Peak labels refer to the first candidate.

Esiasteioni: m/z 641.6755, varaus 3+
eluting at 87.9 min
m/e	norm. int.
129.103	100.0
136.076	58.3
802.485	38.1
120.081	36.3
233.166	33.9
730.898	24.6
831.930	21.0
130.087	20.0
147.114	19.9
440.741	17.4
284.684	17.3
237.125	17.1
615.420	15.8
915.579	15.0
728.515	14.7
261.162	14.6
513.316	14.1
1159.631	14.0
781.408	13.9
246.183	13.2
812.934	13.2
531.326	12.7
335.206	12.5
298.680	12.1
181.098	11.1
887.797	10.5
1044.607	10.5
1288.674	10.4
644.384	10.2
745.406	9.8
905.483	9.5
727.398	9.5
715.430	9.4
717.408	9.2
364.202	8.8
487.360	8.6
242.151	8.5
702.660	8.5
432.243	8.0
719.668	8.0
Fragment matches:
147.114: y1
531.326: y4
802.485: y7
915.579: y8
1044.607: y9
1159.631: y10
1288.674: y11
781.408: y14(2+)
831.930: y15(2+)
905.483: y16(2+)
261.162: b2
129.103: y1-18
130.087: y1-17
513.316: y4-18
233.166: a2
120.081: immonium F
ID: LFTTATEDEISALVERK
Certainty: firm, 99%
Not ruled out: none close
Monoisotopic mass: 1921.9997 Da | Precursor error: +2.6 ppm | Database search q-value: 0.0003 | Species: Pogona vitticeps | Measured neutral mass: 1922.005 Da

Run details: The study's record names Anolis carolinensis and Pogona vitticeps. The sample: material: back skin. Protease used: trypsin. Spectra were acquired by HCD fragmentation; the instrument was Orbitrap Exploris 480.